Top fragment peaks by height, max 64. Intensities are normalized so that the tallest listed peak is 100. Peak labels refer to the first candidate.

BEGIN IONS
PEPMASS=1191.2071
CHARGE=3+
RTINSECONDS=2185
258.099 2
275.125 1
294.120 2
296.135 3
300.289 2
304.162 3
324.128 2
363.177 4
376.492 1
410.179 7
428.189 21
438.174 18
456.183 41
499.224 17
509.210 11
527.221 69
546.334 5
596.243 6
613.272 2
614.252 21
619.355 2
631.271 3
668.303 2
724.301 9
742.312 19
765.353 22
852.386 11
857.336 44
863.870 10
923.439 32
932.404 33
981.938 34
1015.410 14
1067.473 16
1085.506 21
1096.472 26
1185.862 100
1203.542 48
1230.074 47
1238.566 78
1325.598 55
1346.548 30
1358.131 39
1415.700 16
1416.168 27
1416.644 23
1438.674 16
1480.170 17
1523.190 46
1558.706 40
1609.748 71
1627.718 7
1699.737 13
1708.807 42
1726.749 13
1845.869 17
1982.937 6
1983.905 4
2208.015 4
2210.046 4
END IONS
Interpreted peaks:
ion	m/z
internal HH	275.13
internal SHA	296.14
y2+	304.16
internal PQH	363.18
a5+	428.19
b5-H2O+	438.17
b5+	456.18
a6+	499.22
b6-H2O+	509.21
b6+	527.22
b7-H2O+	596.24
b7+	614.25
y5+	668.30
b8-H2O+	724.30
b8+	742.31
y6+	765.35
y7+	852.39
b9+	857.34
b17++	863.87
y17++	923.44
b18++	932.40
b19++	981.94
b11+	1015.41
b21++	1067.47
b12-H2O+	1096.47
y11+	1238.57
y12+	1325.60
b14-H2O+	1346.55
y25++	1358.13
y13+	1438.67
y28++	1523.19
y29++	1558.71
y15+	1609.75
y16+	1708.81
b17+	1726.75
y17+	1845.87
y18+	1982.94
y20+	2208.02
Possible identities:
1. SGSSHASQDASVSYPQHHVGNLSPTSTSPNSYER (high)
Modified residues: none | Formula: C148H223N47O57 | Theoretical neutral mass: 3570.5996 Da | Explained intensity: 73% | Bonds covered: 18 of 33 | Precursor neutral mass: 3570.599 Da | Residues whose order the peaks leave open: S1-H5, A10-S11, V12-Y14, P15-Q16, G20-N21, P24-T27, N30-Y32, E33-R34

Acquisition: Taxonomy: Mus musculus. The sample: material: nuclear extract; extract: GFP-trap immunoprecipitate. Digestion protease: trypsin. Instrument and fragmentation method: Q Exactive HF-X, HCD.